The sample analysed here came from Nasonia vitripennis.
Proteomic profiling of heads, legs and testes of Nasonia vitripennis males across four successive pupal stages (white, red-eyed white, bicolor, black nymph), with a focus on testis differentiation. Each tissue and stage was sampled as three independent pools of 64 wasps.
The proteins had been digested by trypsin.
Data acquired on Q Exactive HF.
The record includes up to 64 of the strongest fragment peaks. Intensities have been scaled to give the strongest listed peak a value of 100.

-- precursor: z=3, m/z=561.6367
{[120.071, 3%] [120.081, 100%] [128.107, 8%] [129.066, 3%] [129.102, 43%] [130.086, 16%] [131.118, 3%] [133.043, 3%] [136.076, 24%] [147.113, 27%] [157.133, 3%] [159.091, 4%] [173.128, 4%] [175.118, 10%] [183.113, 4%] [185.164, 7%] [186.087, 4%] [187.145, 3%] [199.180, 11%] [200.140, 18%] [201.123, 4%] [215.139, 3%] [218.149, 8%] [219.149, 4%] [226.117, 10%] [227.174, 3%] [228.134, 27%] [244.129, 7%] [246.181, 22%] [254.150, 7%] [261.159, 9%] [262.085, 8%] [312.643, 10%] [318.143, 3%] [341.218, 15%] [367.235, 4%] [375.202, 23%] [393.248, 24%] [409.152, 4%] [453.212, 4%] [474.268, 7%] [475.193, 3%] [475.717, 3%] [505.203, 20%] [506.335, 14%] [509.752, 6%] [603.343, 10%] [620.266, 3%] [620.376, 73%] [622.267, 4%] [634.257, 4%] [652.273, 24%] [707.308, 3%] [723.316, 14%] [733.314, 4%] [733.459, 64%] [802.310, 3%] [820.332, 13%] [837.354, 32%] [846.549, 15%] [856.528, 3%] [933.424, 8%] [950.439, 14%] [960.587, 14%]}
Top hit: DKTC(cam)FANLLNLFVK
Confidence: 0.99
Chemical formula: C77H123N19O21S
Mass error: +1.3 ppm
Cleavages seen: 11 of 13
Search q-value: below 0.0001
Precursor neutral mass: 1681.888 Da
Ion assignments: 120.081 is imm. F; 129.102 is y1-H2O; 130.086 is y1-NH3; 133.043 is imm. C(cam); 147.113 is y1; 186.087 is int AN; 199.180 is int LL-CO; 200.140 is int NL-CO; 226.117 is b2-H2O; 227.174 is int LL; 228.134 is int NL; 244.129 is b2; 246.181 is y2; 261.159 is int LF; 262.085 is int TC(cam); 341.218 is int NLL; 367.235 is y6++; 375.202 is int NLF; 393.248 is y3; 409.152 is int TC(cam)F; 474.268 is int NLFV; 475.717 is b8++; 505.203 is b4; 506.335 is y4; 603.343 is y5-NH3; 620.376 is y5; 634.257 is b5-H2O; 652.273 is b5; 723.316 is b6; 733.459 is y6; 820.332 is b7-NH3; 837.354 is b7; 846.549 is y7; 933.424 is b8-NH3; 950.439 is b8; 960.587 is y8